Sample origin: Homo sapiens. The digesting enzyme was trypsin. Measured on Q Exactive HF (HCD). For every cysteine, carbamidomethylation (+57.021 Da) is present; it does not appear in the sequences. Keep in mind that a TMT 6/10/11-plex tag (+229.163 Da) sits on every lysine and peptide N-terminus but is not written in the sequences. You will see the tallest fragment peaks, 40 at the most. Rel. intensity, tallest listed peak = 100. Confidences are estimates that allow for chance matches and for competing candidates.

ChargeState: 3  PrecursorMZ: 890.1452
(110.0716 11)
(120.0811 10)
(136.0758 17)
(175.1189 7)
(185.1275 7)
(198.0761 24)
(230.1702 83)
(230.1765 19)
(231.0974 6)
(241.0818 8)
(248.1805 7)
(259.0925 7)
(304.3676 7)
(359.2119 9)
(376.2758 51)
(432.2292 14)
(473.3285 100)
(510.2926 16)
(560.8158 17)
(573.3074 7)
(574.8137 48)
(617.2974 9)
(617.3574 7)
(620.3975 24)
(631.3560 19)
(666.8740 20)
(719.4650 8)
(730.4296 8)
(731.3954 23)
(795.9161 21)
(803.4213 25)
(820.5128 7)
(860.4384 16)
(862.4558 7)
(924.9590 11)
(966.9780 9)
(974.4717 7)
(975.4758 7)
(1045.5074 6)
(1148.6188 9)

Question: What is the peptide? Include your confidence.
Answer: SDKTEEIAEEEETVFPK, high, 99%

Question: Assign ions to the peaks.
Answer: 473.3285 -> y2+, 230.1702 -> intact tag, 376.2758 -> y1+, 574.8137 -> b6++, 620.3975 -> y3+, 731.3954 -> b9++, 795.9161 -> b10++, 666.8740 -> b8++, 631.3560 -> b7++, 860.4384 -> b11++, 510.2926 -> b5++, 432.2292 -> b2+, 924.9590 -> b12++, 120.0811 -> Imm-F, 1148.6188 -> b6+, 966.9780 -> b13-NH3++, 719.4650 -> y4+, 241.0818 -> int. EE-H2O, 259.0925 -> int. EE, 975.4758 -> b13++, 185.1275 -> int. IA, 820.5128 -> y5+, 231.0974 -> int. TE

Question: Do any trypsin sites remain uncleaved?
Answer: Missed cleavage count: 1; located after K3.